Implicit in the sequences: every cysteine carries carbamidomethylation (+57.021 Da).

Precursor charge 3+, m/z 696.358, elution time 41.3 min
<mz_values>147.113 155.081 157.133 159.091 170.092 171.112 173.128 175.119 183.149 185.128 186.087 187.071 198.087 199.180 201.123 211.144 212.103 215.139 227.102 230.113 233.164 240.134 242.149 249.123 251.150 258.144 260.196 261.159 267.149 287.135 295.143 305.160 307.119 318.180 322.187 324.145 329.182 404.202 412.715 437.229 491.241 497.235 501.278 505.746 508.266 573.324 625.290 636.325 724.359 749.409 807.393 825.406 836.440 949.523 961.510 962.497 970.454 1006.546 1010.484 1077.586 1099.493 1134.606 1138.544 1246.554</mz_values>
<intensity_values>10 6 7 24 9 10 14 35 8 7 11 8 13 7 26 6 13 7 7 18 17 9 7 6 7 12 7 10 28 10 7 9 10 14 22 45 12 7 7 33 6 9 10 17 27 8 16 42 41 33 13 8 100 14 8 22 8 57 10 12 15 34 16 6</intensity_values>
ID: WHIMGVTQGAGLSLQWFR (prob. 99%)
Theoretical neutral mass: 2086.0571 Da; Cleavages seen: 15 of 17; Protein: Xylulose kinase (xylB1, L7VMM9); Residues whose order the peaks leave open: W1-H2, M4-G5
Labelled peaks: y6 (836.440), y8 (1006.546), b2 (324.145), y4 (636.325), b6 (724.359), y1 (175.119), y10 (1134.606), b3 (437.229), y5 (749.409), y3 (508.266), int(VT) (201.123), imm(W) (159.091), y2 (322.187), int(TQ) (230.113), b9++ (505.746), b11 (1138.544), b5 (625.290), y7 (949.523), int(VT-CO) (173.128), b7-H2O (807.393), int(TQ-H2O) (212.103), y9 (1077.586), int(VTQ) (329.182), int(GVT) (258.144), int(QG) (186.087), b9 (1010.484), int(GL) (171.112), int(TQG) (287.135), int(GVT-H2O) (240.134), b9-NH3++ (497.235), y2-NH3 (305.160), b7 (825.406), int(HI) (251.150), b7-H2O++ (404.202), int(LQ) (242.149), y3-NH3 (491.241)

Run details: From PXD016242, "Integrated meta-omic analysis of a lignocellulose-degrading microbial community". A cellulose-degrading, methane-producing microbial consortium (SEM1b) enriched from a biogas reactor was grown on spruce cellulose and sampled over its life cycle at eight time points in triplicate flasks. Metaproteomics, with metatranscriptomics and metabolomics, was used to estimate absolute protein and RNA levels and protein-to-RNA ratios per population over time. Conditions of this sample: organism: SEM1b microbial consortium (Ruminiclostridium thermocellum, Coprothermobacter proteolyticus, Methanothermobacter thermautotrophicus and others); material: cells from culture; medium: spruce cellulose medium; time: 18 h. The sample was digested using trypsin. Mass spectrometer: Q Exactive. Fragmentation method: HCD.